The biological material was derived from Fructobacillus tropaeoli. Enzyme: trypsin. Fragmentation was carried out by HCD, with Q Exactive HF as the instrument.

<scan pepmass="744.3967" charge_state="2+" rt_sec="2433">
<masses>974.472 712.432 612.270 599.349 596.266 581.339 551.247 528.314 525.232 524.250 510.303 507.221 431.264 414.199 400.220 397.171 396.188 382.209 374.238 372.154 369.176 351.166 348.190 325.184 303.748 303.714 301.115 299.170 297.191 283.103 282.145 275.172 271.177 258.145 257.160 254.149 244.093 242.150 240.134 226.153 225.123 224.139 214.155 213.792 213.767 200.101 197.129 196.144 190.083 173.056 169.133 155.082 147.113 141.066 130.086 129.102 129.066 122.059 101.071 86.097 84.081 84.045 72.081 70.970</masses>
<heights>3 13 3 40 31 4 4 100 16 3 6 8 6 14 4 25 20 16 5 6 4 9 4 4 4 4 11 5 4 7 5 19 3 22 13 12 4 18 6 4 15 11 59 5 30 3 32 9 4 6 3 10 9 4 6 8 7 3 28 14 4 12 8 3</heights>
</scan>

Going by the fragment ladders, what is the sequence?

Neutral precursor mass: 1486.779 Da, from m/z 744.3967 at charge 2+.

Starting from water plus a proton (19.018), the y series reads from the C-terminus:
y1 147.113: +128.095 = K
y2 275.172: +128.059 = Q
y3 374.238: +99.066 = V
y4 431.264: +57.026 = G
y5 528.314: +97.050 = P
y6 599.349: +71.035 = A
y7 712.432: +113.083 = L/I
Going from the last y ion to the whole peptide (MH+): 775.35 = a gap, not read here

b series (read from the N-terminus; start 1.007, a proton):
b2 242.150: +241.143 = possibly L/I + Q (order not shown)
b3 299.170: +57.020 = G
b4 414.199: +115.029 = D

Joining the ladders at b 414.199 and y 712.432: 362.16 = a gap, not read here

So far the sequence reads [gap 241.143]GD[gap 362.16]LAPGVQK, with masses in place of the unread parts. L stands for leucine or isoleucine, which have the same mass.

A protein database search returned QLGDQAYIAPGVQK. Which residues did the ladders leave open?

QL accounts for the 241.143 gap (calc. 241.143).
QAY accounts for the 362.16 gap (calc. 362.159).
Whole peptide: calculated 1486.778 Da, measured 1486.779.

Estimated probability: 99%
Peak annotations:
528.314: y5
214.155: a2
599.349: y6
596.266: b6-NH3
101.071: a1
397.171: b4-NH3
258.145: y2-NH3
396.188: b4-H2O
275.172: y2
242.150: b2
382.209: PGVQ internal
525.232: b5-NH3
225.123: b2-NH3
86.097: L/I immonium
414.199: b4
257.160: y2-H2O
712.432: y7
84.045: Q-NH3 immonium
254.149: PGV internal
301.115: GDQ internal
224.139: b2-H2O
155.082: PG internal
147.113: y1
129.102: y1-H2O
72.081: V immonium
173.056: GD internal
372.154: GDQA internal
130.086: y1-NH3
431.264: y4
282.145: b3-NH3
374.238: y3
299.170: b3
244.093: DQ internal
325.184: APGV internal
348.190: AYI internal
84.081: K-NH3 immonium
524.250: b5-H2O
271.177: a3